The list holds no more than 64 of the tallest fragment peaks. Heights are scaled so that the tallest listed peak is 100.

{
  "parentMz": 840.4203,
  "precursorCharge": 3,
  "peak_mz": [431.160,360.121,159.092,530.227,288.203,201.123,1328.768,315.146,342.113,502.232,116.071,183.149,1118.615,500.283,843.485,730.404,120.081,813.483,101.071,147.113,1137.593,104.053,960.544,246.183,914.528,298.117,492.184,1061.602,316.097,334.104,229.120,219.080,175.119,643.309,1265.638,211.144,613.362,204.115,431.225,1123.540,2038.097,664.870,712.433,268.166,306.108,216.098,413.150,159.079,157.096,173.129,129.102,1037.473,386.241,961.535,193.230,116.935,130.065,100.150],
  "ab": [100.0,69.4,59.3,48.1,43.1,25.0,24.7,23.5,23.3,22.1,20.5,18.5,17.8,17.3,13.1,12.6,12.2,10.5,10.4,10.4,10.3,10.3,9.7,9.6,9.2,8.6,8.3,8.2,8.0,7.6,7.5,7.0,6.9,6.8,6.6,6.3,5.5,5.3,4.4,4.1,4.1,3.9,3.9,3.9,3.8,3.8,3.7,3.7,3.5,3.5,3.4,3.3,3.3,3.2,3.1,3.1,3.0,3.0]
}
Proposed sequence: (-17.03)-QTM(+15.99)AVISDMSQPLGFAIGNALEVK
Confidence: 99%
Error: -2.3 ppm
Explained intensity: 63%
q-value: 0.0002
Protein match: Pyrimidine-nucleoside phosphorylase (pdp, P39142)
Measured neutral mass: 2518.239 Da
Stretches of unproven order: Q1-M3, S7-Q11, P12-L13, G18-E22
Fragment ions: 431.160 = b4, 360.121 = b3, 530.227 = b5, 201.123 = internal-IS, 1328.768 = y13, 342.113 = b3-H2O, 502.232 = a5, 183.149 = internal-PL-CO, 1118.615 = y11, 843.485 = y8, 730.404 = y7, 120.081 = imm. F, 101.071 = imm. Q, 147.113 = y1, 104.053 = imm. M, 246.183 = y2, 914.528 = y9, 1061.602 = y10, 316.097 = internal-SDM-H2O, 334.104 = internal-SDM, 219.080 = internal-M(+15.99)A, 643.309 = b6, 211.144 = internal-PL, 664.870 = y13++, 268.166 = internal-PLG, 216.098 = internal-SQ, 413.150 = b4-H2O, 173.129 = internal-IS-CO, 129.102 = y1-H2O

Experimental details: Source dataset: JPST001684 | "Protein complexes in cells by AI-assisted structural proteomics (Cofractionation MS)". Organism: Bacillus subtilis subsp. subtilis str. 168. Experimental condition: strain: 168. Protease used: trypsin. Note that the instrument was Q Exactive.